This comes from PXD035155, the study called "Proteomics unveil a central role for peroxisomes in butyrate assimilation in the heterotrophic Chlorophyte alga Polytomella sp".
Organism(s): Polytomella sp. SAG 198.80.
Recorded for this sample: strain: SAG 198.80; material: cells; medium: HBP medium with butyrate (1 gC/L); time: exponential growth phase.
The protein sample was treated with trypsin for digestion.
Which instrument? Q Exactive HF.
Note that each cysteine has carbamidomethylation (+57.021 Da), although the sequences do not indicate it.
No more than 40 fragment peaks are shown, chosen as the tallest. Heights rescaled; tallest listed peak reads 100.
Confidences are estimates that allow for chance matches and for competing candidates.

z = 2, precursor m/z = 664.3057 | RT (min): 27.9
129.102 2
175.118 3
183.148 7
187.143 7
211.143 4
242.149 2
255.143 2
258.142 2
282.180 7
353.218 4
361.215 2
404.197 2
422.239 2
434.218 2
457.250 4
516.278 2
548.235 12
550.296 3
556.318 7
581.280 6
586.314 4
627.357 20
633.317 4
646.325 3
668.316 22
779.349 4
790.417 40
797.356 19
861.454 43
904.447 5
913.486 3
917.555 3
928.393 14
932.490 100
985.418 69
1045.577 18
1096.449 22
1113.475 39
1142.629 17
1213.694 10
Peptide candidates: {"TLQGMESFCVR": "probable, 90%"}
Modified residues: only the fixed ones | Elemental formula: C55H90N16O18S2 | Precursor mass error: -6.9 ppm | Share of listed intensity explained: 41% | Backbone bonds with an ion: 8 of 10 | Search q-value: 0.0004 | Order taken from the database: T1-L2, C9-V10
Fragment ions:
y1	175.118
a2	187.143
LQ internal	242.149
y3	434.218
y9-H2O^2	548.235
y4	581.280
y5	668.316
y6-H2O	779.349
y6	797.356
y7	928.393
y8	985.418
y9-NH3	1096.449
y9	1113.475